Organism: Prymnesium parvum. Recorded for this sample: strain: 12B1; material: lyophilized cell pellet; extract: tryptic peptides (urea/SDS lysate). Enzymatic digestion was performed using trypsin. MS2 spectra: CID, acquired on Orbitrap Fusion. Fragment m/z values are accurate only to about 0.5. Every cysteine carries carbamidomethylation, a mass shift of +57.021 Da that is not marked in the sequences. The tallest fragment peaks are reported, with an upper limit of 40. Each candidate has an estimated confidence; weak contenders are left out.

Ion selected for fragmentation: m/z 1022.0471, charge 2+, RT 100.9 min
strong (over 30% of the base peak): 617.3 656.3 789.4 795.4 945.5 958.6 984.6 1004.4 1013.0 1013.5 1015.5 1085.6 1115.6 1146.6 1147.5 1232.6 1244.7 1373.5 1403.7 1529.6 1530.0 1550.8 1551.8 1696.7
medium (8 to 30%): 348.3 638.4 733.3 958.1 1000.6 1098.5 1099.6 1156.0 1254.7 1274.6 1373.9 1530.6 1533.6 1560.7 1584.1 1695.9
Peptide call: ITSIVGVEEGLGVESLQGAGK - 90%
PTMs: none; Monoisotopic mass: 2042.0895 Da; Precursor mass error: -4.8 ppm; Matched intensity: 27%; Bond coverage: 6 of 20; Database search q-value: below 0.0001; From protein: Acetyl-CoA carboxylase (AB1Y20_000719, A0AB34K683); Protein's organism: Prymnesium parvum; Observed mass: 2042.080 Da
Peak annotations: 789.4 -> y8 | 945.5 -> y10 | 1013.5 -> prec-18^2+ | 1098.5 -> b11 or y12-17 | 1115.6 -> y12 | 1244.7 -> y13 | 1254.7 -> b13 | 1373.5 -> y14 | 1530.0 -> y16